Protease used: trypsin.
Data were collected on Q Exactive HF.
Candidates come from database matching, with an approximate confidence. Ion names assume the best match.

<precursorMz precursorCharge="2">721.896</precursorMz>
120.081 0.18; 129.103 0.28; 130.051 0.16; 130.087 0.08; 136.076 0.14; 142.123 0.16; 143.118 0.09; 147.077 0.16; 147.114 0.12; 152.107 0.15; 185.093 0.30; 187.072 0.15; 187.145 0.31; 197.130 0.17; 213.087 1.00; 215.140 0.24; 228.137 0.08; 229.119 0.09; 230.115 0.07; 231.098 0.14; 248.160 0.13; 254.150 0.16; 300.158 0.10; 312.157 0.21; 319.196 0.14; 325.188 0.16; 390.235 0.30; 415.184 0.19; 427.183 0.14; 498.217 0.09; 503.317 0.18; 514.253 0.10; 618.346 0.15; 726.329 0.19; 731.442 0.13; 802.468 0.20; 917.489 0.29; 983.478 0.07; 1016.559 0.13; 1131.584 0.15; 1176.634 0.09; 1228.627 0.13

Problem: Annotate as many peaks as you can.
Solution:
a2 187.145
y4 390.235
y9 917.489
y1-H2O 129.103
b2 215.140
int. PDV 312.157
y8 802.468
int. DALD 415.184
y5 503.317
b2-H2O 197.130
y11 1131.584
y6 618.346
y3 319.196
int. PDVD 427.183
y7 731.442
y10 1016.559
y2 248.160
y12 1228.627
y1 147.114
int. PDVDA 498.217
y1-NH3 130.087

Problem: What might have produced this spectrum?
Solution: LTPDVDALDIAATK
Certainty: probable

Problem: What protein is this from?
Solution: 60S ribosomal protein L25 (An17g02240, A0A3F3RL63, Aspergillus niger), residues 137 to 150 (shared; other genes: 6).

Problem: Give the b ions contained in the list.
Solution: b2.